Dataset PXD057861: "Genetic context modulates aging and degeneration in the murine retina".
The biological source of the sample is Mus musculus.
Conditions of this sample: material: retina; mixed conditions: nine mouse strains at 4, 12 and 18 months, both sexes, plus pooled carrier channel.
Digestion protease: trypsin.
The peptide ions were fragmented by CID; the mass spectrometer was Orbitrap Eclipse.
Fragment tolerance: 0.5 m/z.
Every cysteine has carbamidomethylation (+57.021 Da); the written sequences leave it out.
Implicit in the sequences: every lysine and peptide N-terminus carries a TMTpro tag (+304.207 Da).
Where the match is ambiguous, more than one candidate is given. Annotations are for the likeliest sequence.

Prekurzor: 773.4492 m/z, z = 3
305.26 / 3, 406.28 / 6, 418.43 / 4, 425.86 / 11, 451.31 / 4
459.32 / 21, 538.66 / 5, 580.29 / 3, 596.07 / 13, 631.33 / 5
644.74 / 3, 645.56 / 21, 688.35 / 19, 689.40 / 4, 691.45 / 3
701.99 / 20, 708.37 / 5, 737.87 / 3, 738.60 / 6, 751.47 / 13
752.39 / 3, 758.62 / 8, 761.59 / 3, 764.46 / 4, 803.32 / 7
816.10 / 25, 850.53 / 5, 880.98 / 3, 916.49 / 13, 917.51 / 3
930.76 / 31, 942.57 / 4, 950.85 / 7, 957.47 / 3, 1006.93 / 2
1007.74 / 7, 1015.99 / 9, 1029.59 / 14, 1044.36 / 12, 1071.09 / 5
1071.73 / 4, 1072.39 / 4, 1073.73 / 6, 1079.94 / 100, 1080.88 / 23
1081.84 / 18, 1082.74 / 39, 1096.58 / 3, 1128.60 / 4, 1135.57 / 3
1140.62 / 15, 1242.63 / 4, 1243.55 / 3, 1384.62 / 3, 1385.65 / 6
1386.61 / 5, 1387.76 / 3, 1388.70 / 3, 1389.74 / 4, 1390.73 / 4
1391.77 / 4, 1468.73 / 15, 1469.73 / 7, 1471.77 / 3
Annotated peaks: b1 (418.43), b2 2+ (425.86), y4 (459.32), b5 2+ (596.07), b6 2+ (645.56), y6 (688.35), y6 iso1 (689.40), b7 2+ (701.99), b8 2+ (758.62), y7 (803.32), b9 2+ (816.10), b2 (850.53), y8 (916.49), y8 iso1 (917.51), b11 2+ (930.76), b13 2+ (1015.99), y9 (1029.59), y10 (1128.60), y11 (1242.63), y11 iso1 (1243.55), y13 (1468.73), y13 iso1 (1469.73)
Plausible peptides:
1) LKPENVLLDNDGNIR | 99%
Chemical formula: C89[13C]14H174N24[15N]4O31
Share of listed intensity explained: 42%
Cleavages seen: 10 of 14
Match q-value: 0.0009
Protein match: Rhodopsin kinase GRK1 (Grk1, Q9WVL4)
Protein's organism: Mus musculus
Measured neutral mass: 2317.326 Da